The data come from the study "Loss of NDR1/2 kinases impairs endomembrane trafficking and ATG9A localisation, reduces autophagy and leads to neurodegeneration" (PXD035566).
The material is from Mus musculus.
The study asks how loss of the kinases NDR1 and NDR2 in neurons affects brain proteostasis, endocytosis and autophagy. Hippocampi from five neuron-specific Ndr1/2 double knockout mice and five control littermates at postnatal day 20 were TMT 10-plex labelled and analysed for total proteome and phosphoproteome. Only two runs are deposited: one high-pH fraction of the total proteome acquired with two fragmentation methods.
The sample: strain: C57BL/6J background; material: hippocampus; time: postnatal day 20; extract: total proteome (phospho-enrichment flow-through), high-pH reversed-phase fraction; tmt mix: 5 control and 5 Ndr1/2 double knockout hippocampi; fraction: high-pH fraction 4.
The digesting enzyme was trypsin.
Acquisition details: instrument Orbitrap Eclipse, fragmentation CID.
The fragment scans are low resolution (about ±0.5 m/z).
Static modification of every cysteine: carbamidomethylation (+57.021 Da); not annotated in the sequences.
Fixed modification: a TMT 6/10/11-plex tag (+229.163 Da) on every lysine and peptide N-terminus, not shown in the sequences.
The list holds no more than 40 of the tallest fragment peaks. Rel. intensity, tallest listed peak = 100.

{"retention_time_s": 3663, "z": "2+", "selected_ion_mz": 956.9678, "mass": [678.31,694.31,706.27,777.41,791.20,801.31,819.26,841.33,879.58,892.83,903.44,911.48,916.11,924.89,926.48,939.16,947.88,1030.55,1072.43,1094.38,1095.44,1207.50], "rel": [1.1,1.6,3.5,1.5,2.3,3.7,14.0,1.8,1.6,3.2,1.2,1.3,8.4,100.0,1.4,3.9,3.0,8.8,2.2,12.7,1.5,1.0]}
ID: DCNSLPGVM(+15.99)GTCK
ID confidence: good
Not ruled out: none found
PTMs: oxidation on M9 | Formula: C72[13C]8H135N19[15N]2O26S3 | Theoretical neutral mass: 1911.9258 Da | Mass error: -2.5 ppm | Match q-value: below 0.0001 | Species: Mus musculus | Neutral mass: 1911.921 Da | Stretches of unproven order: D1-S4, P6-V8, G10-K13
Labelled peaks: [(694.31, "y4"), (706.27, "b4"), (791.20, "a5"), (801.31, "b5-H2O"), (819.26, "b5"), (841.33, "y5"), (947.88, "parent-H2O²⁺"), (1072.43, "b8"), (1094.38, "y8"), (1095.44, "y8 M+1")]